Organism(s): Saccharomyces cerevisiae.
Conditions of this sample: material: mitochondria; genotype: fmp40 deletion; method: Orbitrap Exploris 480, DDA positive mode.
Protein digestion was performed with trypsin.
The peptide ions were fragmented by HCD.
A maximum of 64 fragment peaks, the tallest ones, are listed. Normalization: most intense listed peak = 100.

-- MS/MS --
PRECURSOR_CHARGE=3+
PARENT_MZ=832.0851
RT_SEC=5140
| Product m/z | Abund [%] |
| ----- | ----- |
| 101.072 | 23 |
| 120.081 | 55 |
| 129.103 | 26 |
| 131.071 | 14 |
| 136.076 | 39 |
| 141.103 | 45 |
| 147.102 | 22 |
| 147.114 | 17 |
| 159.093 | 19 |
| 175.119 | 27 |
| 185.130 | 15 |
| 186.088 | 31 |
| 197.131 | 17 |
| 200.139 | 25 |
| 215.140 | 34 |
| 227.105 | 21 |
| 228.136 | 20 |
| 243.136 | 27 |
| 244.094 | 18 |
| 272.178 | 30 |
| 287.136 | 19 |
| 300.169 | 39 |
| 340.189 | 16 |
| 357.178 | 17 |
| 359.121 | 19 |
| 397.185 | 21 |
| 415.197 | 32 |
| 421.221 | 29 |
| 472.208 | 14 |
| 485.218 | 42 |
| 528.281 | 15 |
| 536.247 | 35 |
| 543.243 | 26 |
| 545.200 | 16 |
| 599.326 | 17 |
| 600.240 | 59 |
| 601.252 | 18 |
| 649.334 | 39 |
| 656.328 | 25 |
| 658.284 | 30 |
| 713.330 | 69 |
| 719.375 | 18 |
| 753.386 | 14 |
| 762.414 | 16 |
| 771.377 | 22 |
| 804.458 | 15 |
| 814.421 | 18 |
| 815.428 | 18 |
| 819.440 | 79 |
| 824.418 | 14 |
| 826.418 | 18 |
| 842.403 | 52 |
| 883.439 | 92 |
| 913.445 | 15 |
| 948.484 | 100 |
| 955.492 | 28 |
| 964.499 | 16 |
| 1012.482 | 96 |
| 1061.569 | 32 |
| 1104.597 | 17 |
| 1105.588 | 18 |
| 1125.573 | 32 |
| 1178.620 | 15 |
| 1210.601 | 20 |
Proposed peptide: LWDQDIAIAGTGQIEGLLDYM(+15.99)R (confidence 99%)
PTMs: oxidation on M21
Elemental formula: C110H172N28O36S
Calculated mass: 2493.2210 Da
Matched intensity: 63%
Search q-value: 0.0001
From protein: Cytochrome b-c1 complex subunit 1, mitochondrial (COR1, P07256)
Residues: 426-447
Protein's organism: Saccharomyces cerevisiae
Order taken from the database: L1-W2, Q4-D5, A9-Q13, Y20-M21
Explained peaks: [(101.07, "Imm-Q"), (136.08, "Imm-Y"), (159.09, "Imm-W"), (175.12, "y1"), (272.18, "a2"), (287.14, "internal TGQ"), (300.17, "b2"), (357.18, "internal QDI"), (359.12, "internal DQD"), (397.19, "b3-H2O"), (415.20, "b3"), (421.22, "y3-CH4SO"), (472.21, "internal DQDI"), (485.22, "y3"), (536.25, "y4-CH4SO"), (545.20, "internal WDQD"), (600.24, "y4"), (649.33, "y5-CH4SO"), (658.28, "b5"), (713.33, "y5"), (762.41, "y6-CH4SO"), (771.38, "b6"), (819.44, "y7-CH4SO"), (826.42, "y6"), (842.40, "b7"), (883.44, "y7"), (948.48, "y8-CH4SO"), (955.49, "b8"), (1012.48, "y8"), (1061.57, "y9-CH4SO"), (1125.57, "y9")]